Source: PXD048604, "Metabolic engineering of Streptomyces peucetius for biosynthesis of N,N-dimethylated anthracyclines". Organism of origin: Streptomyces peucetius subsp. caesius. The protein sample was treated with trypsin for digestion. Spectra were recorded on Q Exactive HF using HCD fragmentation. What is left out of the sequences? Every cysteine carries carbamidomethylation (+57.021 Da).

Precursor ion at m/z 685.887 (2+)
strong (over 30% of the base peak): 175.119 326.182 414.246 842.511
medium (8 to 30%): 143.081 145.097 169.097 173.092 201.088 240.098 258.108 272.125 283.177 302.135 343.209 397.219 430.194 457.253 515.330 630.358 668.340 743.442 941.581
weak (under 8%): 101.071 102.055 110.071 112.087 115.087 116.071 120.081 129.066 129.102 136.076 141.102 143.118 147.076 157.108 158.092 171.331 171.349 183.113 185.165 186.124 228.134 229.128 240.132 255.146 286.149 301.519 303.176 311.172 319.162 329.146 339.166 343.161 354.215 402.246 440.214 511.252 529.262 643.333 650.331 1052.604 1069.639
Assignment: TAEQVVLDIVQR (almost certain)
From protein: MoxR family ATPase (OGH68_09145, A0ABY6I7C0); Position in protein: 304-315; Species: Streptomyces peucetius; Precursor neutral mass: 1369.759 Da
Annotated peaks:
101.071 immonium Q
102.055 immonium E
112.087 immonium R-NH3
145.097 a2+
157.108 y1-H2O+
158.092 y1-NH3+
173.092 b2+
175.119 y1+
286.149 y2-NH3+
302.135 b3+
303.176 y2+
329.146 AEQ internal
402.246 y3+
430.194 b4+
511.252 b5-H2O+
515.330 y4+
529.262 b5+
630.358 y5+
743.442 y6+
842.511 y7+
941.581 y8+
1052.604 y9-NH3+
1069.639 y9+